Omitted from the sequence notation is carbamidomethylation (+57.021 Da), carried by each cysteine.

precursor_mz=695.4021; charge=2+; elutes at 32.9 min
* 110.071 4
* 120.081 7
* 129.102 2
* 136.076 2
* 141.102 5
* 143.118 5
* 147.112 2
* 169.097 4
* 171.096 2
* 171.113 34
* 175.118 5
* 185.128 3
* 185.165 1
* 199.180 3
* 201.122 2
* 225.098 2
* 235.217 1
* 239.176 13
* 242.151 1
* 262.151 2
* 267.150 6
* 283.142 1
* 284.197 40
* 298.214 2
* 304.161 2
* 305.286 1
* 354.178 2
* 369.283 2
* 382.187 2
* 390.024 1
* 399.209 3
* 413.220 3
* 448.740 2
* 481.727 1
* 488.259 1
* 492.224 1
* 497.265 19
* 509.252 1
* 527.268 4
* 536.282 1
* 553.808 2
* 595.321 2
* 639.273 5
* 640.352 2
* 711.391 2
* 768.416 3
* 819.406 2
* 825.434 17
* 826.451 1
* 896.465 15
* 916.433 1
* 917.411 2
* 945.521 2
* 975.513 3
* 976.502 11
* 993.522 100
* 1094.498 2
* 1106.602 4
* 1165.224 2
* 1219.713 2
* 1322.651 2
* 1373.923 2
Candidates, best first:
* VALLPAGGALQHSR - 99%
Theoretical neutral mass: 1388.7888 Da | Precursor mass error: +0.6 ppm | Intensity explained: 80% | Measured neutral mass: 1388.790 Da | Order not fixed by the main ion series: V1-A2
Peak annotations: 175.118 is y1; 262.151 is y2; 399.209 is y3; 527.268 is y4; 640.352 is y5; 711.391 is y6; 768.416 is y7; 825.434 is y8; 413.220 is y8++; 896.465 is y9; 448.740 is y9++; 993.522 is y10; 497.265 is y10++; 1106.602 is y11; 553.808 is y11++; 171.113 is b2; 284.197 is b3; 382.187 is y3-NH3; 975.513 is y10-H2O; 976.502 is y10-NH3; 488.259 is y10-H2O++; 143.118 is a2; 141.102 is int. PA-CO; 169.097 is int. PA; 185.128 is int. AL; 225.098 is int. HS; 242.151 is int. LQ; 283.142 is int. PAGG; 298.214 is int. ALL; 354.178 is int. PAGGA; 110.071 is imm. H

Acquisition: Fragmentation was done with HCD. These are synthetic peptides, not a digest.